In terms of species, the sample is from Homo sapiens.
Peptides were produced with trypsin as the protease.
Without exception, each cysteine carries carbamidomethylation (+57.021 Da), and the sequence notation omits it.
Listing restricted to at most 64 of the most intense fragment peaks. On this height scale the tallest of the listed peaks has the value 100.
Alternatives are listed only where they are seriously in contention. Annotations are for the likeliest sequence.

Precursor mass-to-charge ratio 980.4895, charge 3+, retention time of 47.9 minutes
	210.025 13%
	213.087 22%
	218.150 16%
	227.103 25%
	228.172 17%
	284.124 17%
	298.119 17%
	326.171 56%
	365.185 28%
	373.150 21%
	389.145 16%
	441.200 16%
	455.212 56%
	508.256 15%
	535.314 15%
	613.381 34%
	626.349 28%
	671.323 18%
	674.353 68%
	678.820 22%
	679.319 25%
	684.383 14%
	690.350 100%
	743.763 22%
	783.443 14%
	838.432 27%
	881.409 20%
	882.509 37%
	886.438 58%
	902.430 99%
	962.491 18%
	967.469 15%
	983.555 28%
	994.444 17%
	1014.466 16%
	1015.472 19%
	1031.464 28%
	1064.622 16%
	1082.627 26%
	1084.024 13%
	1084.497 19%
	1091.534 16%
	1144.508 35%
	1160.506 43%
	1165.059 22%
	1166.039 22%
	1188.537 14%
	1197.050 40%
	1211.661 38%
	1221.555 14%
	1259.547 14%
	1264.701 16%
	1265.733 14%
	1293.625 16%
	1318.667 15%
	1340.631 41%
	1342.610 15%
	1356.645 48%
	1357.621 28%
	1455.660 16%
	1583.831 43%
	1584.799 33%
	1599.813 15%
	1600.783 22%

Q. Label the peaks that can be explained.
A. y6 at 690.350, y8 at 902.430, internal PVEE at 455.212, internal PVE at 326.171, y12 at 1356.645, y10 at 1160.506, b14 at 1583.831, b11 at 1211.661, b8 at 882.509, y9 at 1031.464, y3 at 365.185, b9 at 983.555, y6-CH4SO at 626.349, y8-CH4SO at 838.432, b10 at 1082.627, y12++ 13C at 679.319, y12++ at 678.820, b21-H2O++ at 1165.059, internal WAD at 373.150, b2 at 228.172, internal ADP at 284.124, internal DPVE at 441.200, y2 at 218.150, b10-H2O at 1064.622, y9-CH4SO at 967.469, b7 at 783.443, b6 at 684.383

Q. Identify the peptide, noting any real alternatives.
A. VKVWGNVVTVEWADPVEEPDPEVM(+15.99)AK
Estimated probability: 99%

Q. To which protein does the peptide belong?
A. Heterogeneous nuclear ribonucleoprotein R (HNRNPR, O43390), residues 314 to 339.

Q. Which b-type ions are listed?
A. b2, b6, b7, b8, b9, b10, b11 and b14.